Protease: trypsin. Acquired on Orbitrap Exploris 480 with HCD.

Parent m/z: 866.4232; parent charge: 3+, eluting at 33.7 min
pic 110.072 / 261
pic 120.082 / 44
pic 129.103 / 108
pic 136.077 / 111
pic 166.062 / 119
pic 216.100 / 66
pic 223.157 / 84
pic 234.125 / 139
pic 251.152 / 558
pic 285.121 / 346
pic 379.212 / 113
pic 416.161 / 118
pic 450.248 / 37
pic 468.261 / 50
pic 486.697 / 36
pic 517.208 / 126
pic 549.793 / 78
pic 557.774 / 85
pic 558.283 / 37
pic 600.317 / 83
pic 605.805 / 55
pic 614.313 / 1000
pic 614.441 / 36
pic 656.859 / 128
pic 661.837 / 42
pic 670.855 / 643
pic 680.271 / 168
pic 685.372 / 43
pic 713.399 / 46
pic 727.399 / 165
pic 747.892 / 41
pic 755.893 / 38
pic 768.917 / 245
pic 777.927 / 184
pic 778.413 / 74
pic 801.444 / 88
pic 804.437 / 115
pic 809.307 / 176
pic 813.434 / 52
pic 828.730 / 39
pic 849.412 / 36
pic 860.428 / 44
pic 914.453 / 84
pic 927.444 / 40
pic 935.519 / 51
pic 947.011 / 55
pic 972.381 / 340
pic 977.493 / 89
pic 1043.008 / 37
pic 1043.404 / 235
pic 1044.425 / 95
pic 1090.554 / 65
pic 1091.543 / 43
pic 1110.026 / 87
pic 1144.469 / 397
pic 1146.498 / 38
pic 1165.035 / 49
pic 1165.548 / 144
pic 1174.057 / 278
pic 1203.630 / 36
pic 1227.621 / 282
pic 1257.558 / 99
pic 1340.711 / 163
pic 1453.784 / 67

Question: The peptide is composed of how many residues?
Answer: A total of 21 residues.

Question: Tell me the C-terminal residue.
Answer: That is glutamate (E).

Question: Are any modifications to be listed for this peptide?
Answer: No.

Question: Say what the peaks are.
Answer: 285.121: y2 +HE, 416.161: y3 +M, 517.208: y4 +T, 680.271: y5 +Y, 809.307: y6 +E, 972.381: y7 +Y, 486.697: y7^2, 1043.404: y8 +A, 1144.469: y9 +T, 1257.558: y10 +L, 1110.026: y18^2, 1174.057: y19^2 +Q, 828.730: y20^3 +H, 251.152: b2 +LH, 379.212: b3 +Q, 450.248: b4 +A, 935.519: b8, 468.261: b8^2, 549.793: b9^2 +Y, 1227.621: b10 +E, 614.313: b10^2, 1340.711: b11 +L, 670.855: b11^2, 1453.784: b12 +L, 727.399: b12^2, 777.927: b13^2 +T, 813.434: b14^2 +A, 1091.543: b18^2, 1165.035: y19-H2O^2, 1165.548: y19-NH3^2, 605.805: b10-NH3^2, 768.917: b13-H2O^2, 804.437: b14-H2O^2, 223.157: a2, 860.428: prec-H2O^3, 110.072: imm. H, 136.077: imm. Y

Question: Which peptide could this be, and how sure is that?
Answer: LHQALRTDYELLTAYEYTMHE
Confidence: firm, 99%